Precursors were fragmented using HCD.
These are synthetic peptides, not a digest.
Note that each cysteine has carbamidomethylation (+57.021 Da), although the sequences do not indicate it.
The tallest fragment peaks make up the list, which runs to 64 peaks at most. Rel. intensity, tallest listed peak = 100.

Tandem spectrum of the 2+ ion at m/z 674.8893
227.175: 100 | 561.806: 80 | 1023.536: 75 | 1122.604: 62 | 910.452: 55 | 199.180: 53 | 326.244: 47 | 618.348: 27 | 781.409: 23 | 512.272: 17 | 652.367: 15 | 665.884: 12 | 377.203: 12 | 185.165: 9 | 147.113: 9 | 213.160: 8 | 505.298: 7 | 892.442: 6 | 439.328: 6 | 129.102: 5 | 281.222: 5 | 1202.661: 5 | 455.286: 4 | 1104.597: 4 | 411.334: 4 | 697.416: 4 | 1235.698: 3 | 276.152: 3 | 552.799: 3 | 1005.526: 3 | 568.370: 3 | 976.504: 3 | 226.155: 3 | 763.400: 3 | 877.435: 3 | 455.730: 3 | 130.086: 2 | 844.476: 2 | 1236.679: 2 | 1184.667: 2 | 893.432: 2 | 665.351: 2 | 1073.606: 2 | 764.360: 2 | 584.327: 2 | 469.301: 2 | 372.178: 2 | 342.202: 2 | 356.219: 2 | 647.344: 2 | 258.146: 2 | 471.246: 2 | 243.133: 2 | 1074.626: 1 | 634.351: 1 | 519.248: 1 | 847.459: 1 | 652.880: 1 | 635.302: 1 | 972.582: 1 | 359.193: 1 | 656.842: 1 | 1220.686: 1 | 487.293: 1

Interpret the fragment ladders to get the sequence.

The precursor m/z of 674.8893 at charge 2+ translates to a neutral mass of 1347.764 Da.

y ladder, starting at 19.018 for water plus a proton, read from the C-terminus:
y1 147.113: +128.095 = K
y2 276.152: +129.039 = E
y3 377.203: +101.051 = T
y4 505.298: +128.095 = K
y5 652.367: +147.069 = F
y6 781.409: +129.042 = E
y7 910.452: +129.043 = E
y8 1023.536: +113.084 = L/I
y9 1122.604: +99.068 = V
y10 1235.698: +113.094 = L/I
Step from the final y ion to the whole peptide (MH+): 113.07 = L/I

Starting from a proton (1.007), the b series reads from the N-terminus:
b2 227.175: +226.168 = tentatively L/I + L/I
b3 326.244: +99.069 = V
b4 439.328: +113.084 = L/I
b5 568.370: +129.042 = E
b6 697.416: +129.046 = E
b7 844.476: +147.060 = F
b8 972.582: +128.106 = K
b10 1202.661: +230.079 = a mass that would fit E + T
What is left from the last b ion to MH+ less water: 128.10 = K

The matching peptide is LLVLEEFKTEK; 1347.765 Da is its calculated mass. The masses do not tell L from I, so that choice is not read from the ladders.

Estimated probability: 99%
Explained peaks:
227.175 → b2+
561.806 → y9++
1023.536 → y8+
1122.604 → y9+
910.452 → y7+
199.180 → a2+
326.244 → b3+
618.348 → y10++
781.409 → y6+
512.272 → y8++
652.367 → y5+
665.884 → parent-H2O++
377.203 → y3+
185.165 → internal LV-CO
147.113 → y1+
213.160 → internal LV
505.298 → y4+
892.442 → y7-H2O+
439.328 → b4+
129.102 → y1-H2O+
1202.661 → b10+
455.286 → internal LVLE
1104.597 → y9-H2O+
411.334 → a4+
697.416 → b6+
1235.698 → y10+
276.152 → y2+
552.799 → y9-H2O++
1005.526 → y8-H2O+
568.370 → b5+
763.400 → y6-H2O+
455.730 → y7++
130.086 → y1-NH3+
844.476 → b7+
1184.667 → b10-H2O+
893.432 → y7-NH3+
372.178 → internal LEE
342.202 → internal VLE
258.146 → y2-H2O+
471.246 → internal VLEE
243.133 → internal LE
634.351 → y5-H2O+
519.248 → internal LEEF
972.582 → b8+
359.193 → y3-H2O+